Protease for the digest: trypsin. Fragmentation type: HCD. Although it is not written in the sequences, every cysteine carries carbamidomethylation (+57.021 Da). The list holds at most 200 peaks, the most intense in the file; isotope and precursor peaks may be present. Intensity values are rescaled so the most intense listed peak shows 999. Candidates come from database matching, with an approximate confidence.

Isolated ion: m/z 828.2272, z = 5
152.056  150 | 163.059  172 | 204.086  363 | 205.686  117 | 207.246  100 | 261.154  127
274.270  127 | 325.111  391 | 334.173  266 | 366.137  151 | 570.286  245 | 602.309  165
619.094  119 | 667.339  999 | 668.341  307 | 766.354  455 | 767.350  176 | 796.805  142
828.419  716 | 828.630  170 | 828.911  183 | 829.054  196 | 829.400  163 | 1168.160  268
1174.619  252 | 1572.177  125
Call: KPCPDPAPVQLIVQFLEQASKPSVNEQNQVQPPPDNK (prob. 60%)
Precursor neutral mass: 4136.100 Da
Labelled peaks: [(667.339, "y6"), (766.354, "b7"), (668.341, "y6 isotope"), (334.173, "y6²⁺"), (570.286, "y5"), (602.309, "b11²⁺"), (261.154, "y2")]